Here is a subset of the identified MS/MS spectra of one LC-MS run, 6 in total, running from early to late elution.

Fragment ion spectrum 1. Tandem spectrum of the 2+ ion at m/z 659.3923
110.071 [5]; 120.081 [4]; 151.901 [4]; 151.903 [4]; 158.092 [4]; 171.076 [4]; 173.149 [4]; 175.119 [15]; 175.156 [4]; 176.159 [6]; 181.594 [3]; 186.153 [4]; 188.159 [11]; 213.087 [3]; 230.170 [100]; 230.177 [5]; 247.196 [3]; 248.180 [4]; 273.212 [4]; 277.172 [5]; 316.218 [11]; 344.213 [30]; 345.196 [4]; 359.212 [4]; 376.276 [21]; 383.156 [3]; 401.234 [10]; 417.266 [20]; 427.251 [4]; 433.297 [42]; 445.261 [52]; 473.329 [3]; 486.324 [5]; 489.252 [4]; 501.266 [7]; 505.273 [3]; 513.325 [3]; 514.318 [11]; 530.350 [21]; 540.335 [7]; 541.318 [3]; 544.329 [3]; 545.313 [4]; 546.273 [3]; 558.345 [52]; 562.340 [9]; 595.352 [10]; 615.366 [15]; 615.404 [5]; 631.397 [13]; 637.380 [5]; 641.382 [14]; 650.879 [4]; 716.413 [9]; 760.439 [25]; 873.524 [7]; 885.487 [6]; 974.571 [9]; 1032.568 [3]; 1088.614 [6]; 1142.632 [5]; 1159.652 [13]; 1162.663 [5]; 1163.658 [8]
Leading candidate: [TMT6plex]-NTLTPEGK[TMT6plex] (98%)
Chemical formula: C52[13C]8H102N12[15N]2O18 | Neutral mass: 1316.770 Da
Assigned peaks: 230.17 is cleaved tag, 316.22 is a1, 344.21 is b1, 376.28 is y1, 417.27 is a2, 427.25 is b2-H2O, 433.30 is y2, 445.26 is b2, 530.35 is a3, 540.34 is b3-H2O, 541.32 is b3-NH3, 544.33 is y3-H2O, 545.31 is y3-NH3, 558.35 is b3, 562.34 is y3, 641.38 is b4-H2O, 650.88 is parent-NH3++, 760.44 is y5, 873.52 is y6, 885.49 is b6, 974.57 is y7

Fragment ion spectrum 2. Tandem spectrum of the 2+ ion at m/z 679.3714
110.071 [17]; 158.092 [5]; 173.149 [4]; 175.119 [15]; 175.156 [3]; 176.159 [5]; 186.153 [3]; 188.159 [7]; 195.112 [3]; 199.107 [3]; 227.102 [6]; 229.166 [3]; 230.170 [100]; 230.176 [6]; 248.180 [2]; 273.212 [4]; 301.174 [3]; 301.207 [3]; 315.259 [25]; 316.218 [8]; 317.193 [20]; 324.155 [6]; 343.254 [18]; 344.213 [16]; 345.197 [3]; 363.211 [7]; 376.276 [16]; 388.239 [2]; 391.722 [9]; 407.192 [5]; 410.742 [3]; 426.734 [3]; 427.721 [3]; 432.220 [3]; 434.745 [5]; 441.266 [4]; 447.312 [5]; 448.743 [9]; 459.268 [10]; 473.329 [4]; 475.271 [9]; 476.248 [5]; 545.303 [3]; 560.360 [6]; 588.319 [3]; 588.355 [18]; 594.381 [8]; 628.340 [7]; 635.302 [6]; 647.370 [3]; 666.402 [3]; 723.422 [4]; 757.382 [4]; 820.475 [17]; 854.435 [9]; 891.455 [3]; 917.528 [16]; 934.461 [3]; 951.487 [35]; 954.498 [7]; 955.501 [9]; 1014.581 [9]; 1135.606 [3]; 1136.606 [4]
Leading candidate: [TMT6plex]-IPPEM[Oxidation]IDAAR (99%)
Chemical formula: C56[13C]4H101N14[15N]O18S | Neutral mass: 1356.728 Da
Assigned peaks: 158.09 is y1-NH3, 175.12 is y1, 230.17 is cleaved tag, 315.26 is a1, 317.19 is y3, 343.25 is b1, 432.22 is y4, 545.30 is y5, 628.34 is y6-CH4SO, 647.37 is parent-CH4SO++, 666.40 is b4, 757.38 is y7-CH4SO, 854.44 is y8-CH4SO, 951.49 is y9-CH4SO
Another precursor seems to contribute: [TMT6plex]-NPPPEFAK[TMT6plex], charge 2, m/z 679.40; its peaks: 376.28 is y1, 441.27 is b2, 447.31 is y2, 594.38 is y3, 723.42 is y4, 820.48 is y5, 917.53 is y6, 1014.58 is y7

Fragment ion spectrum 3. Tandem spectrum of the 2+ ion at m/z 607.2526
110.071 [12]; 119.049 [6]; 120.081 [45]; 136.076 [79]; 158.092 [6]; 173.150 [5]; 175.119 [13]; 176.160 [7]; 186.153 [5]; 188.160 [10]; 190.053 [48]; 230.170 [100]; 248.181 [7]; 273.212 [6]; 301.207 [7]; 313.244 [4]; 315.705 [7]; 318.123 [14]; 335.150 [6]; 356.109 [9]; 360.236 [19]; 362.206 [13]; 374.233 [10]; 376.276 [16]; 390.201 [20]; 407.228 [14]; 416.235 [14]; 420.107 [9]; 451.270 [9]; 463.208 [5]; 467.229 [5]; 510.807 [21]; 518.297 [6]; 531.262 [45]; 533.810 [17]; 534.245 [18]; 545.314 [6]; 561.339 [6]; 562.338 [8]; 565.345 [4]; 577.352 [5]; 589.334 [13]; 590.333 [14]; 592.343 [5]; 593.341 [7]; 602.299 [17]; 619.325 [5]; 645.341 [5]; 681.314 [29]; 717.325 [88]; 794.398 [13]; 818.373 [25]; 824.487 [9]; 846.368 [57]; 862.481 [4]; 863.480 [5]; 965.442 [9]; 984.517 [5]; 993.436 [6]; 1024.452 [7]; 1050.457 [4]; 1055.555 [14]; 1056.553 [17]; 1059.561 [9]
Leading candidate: [Acetyl]-M[Oxidation]DDIFAQC[Carbamidomethyl]R (99%)
Chemical formula: C49H76N14O18S2 | Neutral mass: 1212.491 Da
Assigned peaks: 120.08 is immonium F, 158.09 is y1-NH3, 175.12 is y1, 190.05 is b1, 318.12 is y2-NH3, 335.15 is y2, 356.11 is b3-CH4SO, 420.11 is b3, 463.21 is y3, 534.25 is y4, 681.31 is y5, 794.40 is y6, 1024.45 is y8

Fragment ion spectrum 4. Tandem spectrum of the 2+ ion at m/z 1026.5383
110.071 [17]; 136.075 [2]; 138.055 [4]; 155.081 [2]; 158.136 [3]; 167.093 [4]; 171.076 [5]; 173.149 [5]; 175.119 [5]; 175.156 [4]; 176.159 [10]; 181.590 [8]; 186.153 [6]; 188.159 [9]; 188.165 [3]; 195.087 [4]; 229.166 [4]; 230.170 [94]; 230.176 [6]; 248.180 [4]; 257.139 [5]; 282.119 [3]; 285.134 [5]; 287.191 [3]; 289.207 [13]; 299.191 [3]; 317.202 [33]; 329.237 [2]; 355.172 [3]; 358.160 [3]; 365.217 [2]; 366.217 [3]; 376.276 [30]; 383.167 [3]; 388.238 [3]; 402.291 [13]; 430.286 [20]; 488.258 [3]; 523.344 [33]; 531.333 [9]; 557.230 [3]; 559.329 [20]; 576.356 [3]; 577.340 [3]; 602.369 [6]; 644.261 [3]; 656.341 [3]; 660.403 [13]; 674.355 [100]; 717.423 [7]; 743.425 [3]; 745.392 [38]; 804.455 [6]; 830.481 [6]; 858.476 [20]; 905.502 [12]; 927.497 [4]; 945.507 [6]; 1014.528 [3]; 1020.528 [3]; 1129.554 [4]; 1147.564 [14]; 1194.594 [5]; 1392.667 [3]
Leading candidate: [TMT6plex]-SLEDALSSDTSGHFK[TMT6plex] (99%)
Chemical formula: C83[13C]8H144N20[15N]2O31 | Neutral mass: 2051.062 Da
Assigned peaks: 110.07 is immonium H, 167.09 is int GH-CO, 195.09 is int GH, 230.17 is cleaved tag, 257.14 is int HF-CO, 282.12 is int SGH, 285.13 is int HF, 289.21 is a1, 317.20 is b1, 358.16 is int LED, 376.28 is y1, 383.17 is int TSGH, 402.29 is a2, 430.29 is b2, 523.34 is y2, 531.33 is a3, 559.33 is b3, 656.34 is b4-H2O, 660.40 is y3, 674.36 is b4, 717.42 is y4, 745.39 is b5, 804.46 is y5, 830.48 is a6, 858.48 is b6, 905.50 is y6, 927.50 is b7-H2O, 945.51 is b7, 1014.53 is b8-H2O, 1020.53 is y7, 1129.55 is b9-H2O, 1147.56 is b9, 1194.59 is y9, 1392.67 is b12

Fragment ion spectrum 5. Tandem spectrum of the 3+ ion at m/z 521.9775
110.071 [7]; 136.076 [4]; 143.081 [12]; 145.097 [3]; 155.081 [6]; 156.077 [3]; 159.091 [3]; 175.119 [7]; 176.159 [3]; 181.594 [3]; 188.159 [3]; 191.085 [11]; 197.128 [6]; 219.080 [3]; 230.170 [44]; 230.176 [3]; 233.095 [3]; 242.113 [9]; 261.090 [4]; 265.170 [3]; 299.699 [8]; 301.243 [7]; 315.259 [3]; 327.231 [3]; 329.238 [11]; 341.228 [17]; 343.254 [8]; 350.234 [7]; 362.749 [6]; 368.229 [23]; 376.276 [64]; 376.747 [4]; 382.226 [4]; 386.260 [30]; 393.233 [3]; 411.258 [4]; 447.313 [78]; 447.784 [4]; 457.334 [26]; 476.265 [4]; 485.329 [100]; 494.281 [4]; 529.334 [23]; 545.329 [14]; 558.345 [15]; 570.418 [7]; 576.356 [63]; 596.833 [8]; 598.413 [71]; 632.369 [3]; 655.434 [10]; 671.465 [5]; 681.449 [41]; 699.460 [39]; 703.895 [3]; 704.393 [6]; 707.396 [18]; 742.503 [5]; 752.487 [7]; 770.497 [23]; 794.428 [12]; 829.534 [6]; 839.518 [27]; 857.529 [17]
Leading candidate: [TMT6plex]-VGVLTASMEAK[TMT6plex] (99%)
Chemical formula: C63[13C]8H124N14[15N]2O20S | Neutral mass: 1562.911 Da
Assigned peaks: 191.09 is int SM-CO, 219.08 is int SM, 230.17 is cleaved tag, 233.10 is int ME-CO, 261.09 is int ME, 301.24 is a1, 329.24 is b1, 376.28 is y1, 386.26 is b2, 447.31 is y2, 457.33 is a3, 485.33 is b3, 558.35 is y3-H2O, 570.42 is a4, 576.36 is y3, 598.41 is b4, 671.47 is a5, 681.45 is b5-H2O, 699.46 is b5, 707.40 is y4, 742.50 is a6, 752.49 is b6-H2O, 770.50 is b6, 794.43 is y5, 829.53 is a7, 839.52 is b7-H2O, 857.53 is b7

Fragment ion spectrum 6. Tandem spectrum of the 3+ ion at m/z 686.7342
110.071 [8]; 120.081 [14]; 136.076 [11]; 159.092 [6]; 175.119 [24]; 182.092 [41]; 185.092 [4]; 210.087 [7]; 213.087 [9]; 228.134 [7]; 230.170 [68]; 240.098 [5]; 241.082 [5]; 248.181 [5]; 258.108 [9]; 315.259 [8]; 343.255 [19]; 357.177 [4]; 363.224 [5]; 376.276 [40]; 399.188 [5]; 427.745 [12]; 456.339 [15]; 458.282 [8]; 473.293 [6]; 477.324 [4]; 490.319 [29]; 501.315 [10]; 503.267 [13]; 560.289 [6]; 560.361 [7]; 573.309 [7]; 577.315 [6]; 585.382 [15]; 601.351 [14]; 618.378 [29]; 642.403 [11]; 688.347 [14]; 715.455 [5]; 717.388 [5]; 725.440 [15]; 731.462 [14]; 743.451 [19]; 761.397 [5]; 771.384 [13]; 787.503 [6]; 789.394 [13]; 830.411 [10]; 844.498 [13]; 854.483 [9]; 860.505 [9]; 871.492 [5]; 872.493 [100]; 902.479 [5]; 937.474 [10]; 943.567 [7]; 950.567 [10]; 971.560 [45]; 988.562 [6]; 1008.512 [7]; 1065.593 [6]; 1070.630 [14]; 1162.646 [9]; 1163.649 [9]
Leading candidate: [TMT6plex]-IIEGTEVVQEIQNK[TMT6plex] (99%)
Chemical formula: C85[13C]8H158N20[15N]2O29 | Neutral mass: 2057.181 Da
Assigned peaks: 228.13 is int VQ, 230.17 is cleaved tag, 240.10 is int QE-H2O, 258.11 is int QE, 315.26 is a1, 343.26 is b1, 357.18 is int VQE, 376.28 is y1, 456.34 is b2, 473.29 is y2-NH3, 490.32 is y2, 585.38 is b3, 601.35 is y3-NH3, 618.38 is y3, 642.40 is b4, 715.46 is a5, 725.44 is b5-H2O, 731.46 is y4, 743.45 is b5, 844.50 is a6, 854.48 is b6-H2O, 860.51 is y5, 872.49 is b6, 943.57 is a7, 971.56 is b7, 988.56 is y6, 1070.63 is b8

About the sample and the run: This sample is of Sus scrofa domesticus origin. Sample conditions: material: lung tissue; tmt mix: control and hydrogen sulfide inhalation lung samples; fraction: fraction 4. The protease here was trypsin. The measurements used Orbitrap Fusion Lumos as the mass spectrometer and HCD for fragmentation.